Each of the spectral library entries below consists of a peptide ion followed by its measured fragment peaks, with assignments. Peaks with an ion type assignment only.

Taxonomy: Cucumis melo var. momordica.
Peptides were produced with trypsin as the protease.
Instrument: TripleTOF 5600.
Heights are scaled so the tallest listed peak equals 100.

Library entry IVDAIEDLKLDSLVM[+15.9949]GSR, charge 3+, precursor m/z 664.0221
185.164	43	a2
213.159	17	b2
286.138	2	int. VDA
328.187	7	b3
358.163	3	int. IED
371.227	3	a4
399.221	4	b4
429.200	2	int. DAIE
466.208	3	y4
501.278	2	y5-CH4SO
565.279	3	y5
678.356	3	y6
701.395	3	y7-CH4SO
756.377	2	b7
765.391	10	y7
880.429	18	y8
929.507	9	y9-CH4SO
993.500	21	y9
1121.601	12	y10
1234.677	2	y11
1312.711	2	b12
1349.708	2	y12
1460.734	2	y13-H2O
1478.750	10	y13
1591.828	10	y14
1662.878	10	y15
1713.894	13	y16-CH4SO
1760.870	2	y16-NH3
1777.896	100	y16
1876.979	16	y17
Match probability: 99%

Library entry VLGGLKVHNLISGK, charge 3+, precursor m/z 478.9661
129.103	20	y1-H2O
147.113	3	y1
185.164	44	a2
187.109	2	y2-NH3
200.139	2	int. NL-CO
204.136	6	y2
213.161	8	b2
228.136	3	int. NL
291.165	15	y3
341.218	2	int. NLI
404.253	6	y4
517.325	2	y5
631.376	5	y6
768.434	9	y7
867.498	8	y8
995.603	2	y9
1165.699	3	y11
1205.702	5	y12-NH3
1222.729	100	y12
1335.811	3	y13
Match probability: 99%

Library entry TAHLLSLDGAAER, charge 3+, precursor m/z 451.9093
110.072	2	imm(H)
173.057	5	int. DG
173.129	6	int. LS-CO
175.119	12	y1
201.123	4	int. LS
244.094	7	int. DGA
251.152	5	int. HL
252.133	4	y5++
303.177	2	b6-H2O++
304.161	12	y2
310.151	19	b3
316.152	2	int. SLD
375.200	72	y3
423.236	29	b4
435.275	4	int. AHLL
446.233	26	y4
486.228	3	y5-NH3
503.259	100	y5
508.323	2	a5
536.321	19	b5
595.353	6	a6
600.273	22	y6-H2O
605.344	44	b6-H2O
618.285	96	y6
623.352	47	b6
713.356	4	y7-H2O
718.425	12	b7-H2O
731.363	3	y7
736.437	5	b7
800.390	3	y8-H2O
818.408	2	y8
851.457	6	b8
908.485	7	b9
Match probability: 99%